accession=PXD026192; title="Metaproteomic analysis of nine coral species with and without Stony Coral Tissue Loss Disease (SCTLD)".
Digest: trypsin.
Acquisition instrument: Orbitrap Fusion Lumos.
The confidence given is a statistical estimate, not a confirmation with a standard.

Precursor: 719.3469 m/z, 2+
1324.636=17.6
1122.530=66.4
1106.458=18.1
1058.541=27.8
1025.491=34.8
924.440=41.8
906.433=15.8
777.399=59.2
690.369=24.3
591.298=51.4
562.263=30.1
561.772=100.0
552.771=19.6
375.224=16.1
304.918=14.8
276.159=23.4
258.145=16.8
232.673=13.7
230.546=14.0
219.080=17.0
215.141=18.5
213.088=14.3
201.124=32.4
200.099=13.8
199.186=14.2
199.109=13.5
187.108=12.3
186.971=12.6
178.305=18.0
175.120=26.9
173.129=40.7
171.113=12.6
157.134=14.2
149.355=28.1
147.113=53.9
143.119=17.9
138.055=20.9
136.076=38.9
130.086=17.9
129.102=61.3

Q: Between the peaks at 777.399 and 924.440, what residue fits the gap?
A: Taking the difference yields 147.041, in agreement with methionine (M) with oxidation, residue mass 147.035.

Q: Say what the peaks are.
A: 147.113 (y1), 276.159 (y2), 375.224 (y3), 591.298 (y5), 690.369 (y6), 777.399 (y7), 924.440 (y8), 1025.491 (y9), 1122.530 (y10), 561.772 (y10++), 201.124 (b2), 129.102 (y1-H2O), 130.086 (y1-NH3), 258.145 (y2-H2O), 906.433 (y8-H2O), 1058.541 (y10-CH4SO), 552.771 (y10-H2O++), 173.129 (a2), 171.113 (int PT-CO), 187.108 (int SV), 199.109 (int PT), 213.088 (int DP)

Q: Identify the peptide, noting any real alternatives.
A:
1) ISDPTM(ox)SVTN(deam)VEK: very strong, 98%

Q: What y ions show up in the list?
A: y1, y2, y3, y5, y6, y7, y8, y9 and y10.